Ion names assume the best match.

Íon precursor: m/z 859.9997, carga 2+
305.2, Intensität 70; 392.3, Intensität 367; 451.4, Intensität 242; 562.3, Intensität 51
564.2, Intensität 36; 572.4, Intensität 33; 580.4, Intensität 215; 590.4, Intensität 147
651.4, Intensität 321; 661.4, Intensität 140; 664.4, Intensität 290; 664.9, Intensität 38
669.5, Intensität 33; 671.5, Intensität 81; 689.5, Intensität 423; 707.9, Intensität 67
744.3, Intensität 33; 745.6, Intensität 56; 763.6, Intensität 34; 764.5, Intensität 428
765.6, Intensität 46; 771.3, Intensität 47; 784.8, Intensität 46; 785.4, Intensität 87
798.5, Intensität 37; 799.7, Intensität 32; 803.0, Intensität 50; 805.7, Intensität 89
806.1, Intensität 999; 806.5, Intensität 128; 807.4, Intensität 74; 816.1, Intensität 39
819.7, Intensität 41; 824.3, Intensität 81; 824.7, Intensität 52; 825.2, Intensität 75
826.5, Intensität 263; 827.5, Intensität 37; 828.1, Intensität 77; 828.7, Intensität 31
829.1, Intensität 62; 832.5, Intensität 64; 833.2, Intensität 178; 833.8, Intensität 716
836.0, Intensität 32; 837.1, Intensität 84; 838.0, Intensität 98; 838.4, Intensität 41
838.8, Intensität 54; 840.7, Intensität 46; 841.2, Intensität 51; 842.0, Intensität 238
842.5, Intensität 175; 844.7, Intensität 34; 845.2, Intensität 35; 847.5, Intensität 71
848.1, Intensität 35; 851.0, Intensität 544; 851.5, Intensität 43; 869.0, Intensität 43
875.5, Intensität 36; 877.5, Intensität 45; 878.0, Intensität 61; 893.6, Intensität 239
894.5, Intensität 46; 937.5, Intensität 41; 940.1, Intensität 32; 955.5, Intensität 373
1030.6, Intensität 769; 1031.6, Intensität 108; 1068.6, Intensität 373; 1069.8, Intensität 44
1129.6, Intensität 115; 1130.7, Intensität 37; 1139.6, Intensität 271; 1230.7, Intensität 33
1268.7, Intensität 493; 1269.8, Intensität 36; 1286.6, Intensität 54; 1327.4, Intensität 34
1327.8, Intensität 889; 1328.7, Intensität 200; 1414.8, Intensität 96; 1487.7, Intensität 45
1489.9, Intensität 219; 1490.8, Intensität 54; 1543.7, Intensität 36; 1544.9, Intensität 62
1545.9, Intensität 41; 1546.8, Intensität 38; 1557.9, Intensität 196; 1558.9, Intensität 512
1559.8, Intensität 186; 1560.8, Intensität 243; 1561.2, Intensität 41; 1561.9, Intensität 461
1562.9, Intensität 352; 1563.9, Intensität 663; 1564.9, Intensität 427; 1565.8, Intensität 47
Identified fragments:
- 1327.8: y9
- 1030.6: y6
- 851.0: precursor-H2O 2+
- 1268.7: b9
- 764.5: y4
- 689.5: b4
- 955.5: b6
- 1068.6: b7
- 392.3: b1
- 651.4: y3
- 664.4: y9 2+
- 1139.6: b8
- 826.5: b5
- 451.4: y1
- 893.6: y5
- 580.4: y2
- 1328.7: y9 isotope
- 590.4: b3
- 661.4: a4
- 1129.6: y7
- 1031.6: y6 isotope
- 671.5: b4-H2O
- 894.5: y5 isotope
- 765.6: y4 isotope
- 1069.8: b7 isotope
- 937.5: b6-H2O
- 827.5: b5 isotope
- 1130.7: y7 isotope
- 875.5: y5-H2O
- 1269.8: b9 isotope
- 572.4: b3-H2O
- 1230.7: y8
Candidate: (tmtpro)-SPTVHELAEK(tmtpro)
Reliability: 99%
Competing matches: none close
Chemical formula: C64[13C]14H129N15[15N]4O23
Precursor mass error: -0.7 ppm
Matched intensity: 48%
Bonds covered: 9 of 9
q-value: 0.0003
Protein match: RNA polymerase sigma factor (KY5_5371c, A0A291QFA0)
Organism: Streptomyces formicae
Observed mass: 1717.985 Da
Order taken from the database: none

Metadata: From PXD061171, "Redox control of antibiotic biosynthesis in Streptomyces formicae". Sample source (organism): Streptomyces formicae. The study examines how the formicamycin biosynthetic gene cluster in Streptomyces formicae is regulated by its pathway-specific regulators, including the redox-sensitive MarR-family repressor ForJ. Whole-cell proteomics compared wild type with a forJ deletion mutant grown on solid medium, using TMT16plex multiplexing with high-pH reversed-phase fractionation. Experimental condition: material: whole-cell biomass; medium: SFM agar; time: 5 days growth. Proteins were cut into peptides with trypsin. Tandem mass spectra were obtained on Orbitrap Eclipse by means of CID fragmentation. Low-resolution MS/MS; allow 0.5 m/z on fragment masses.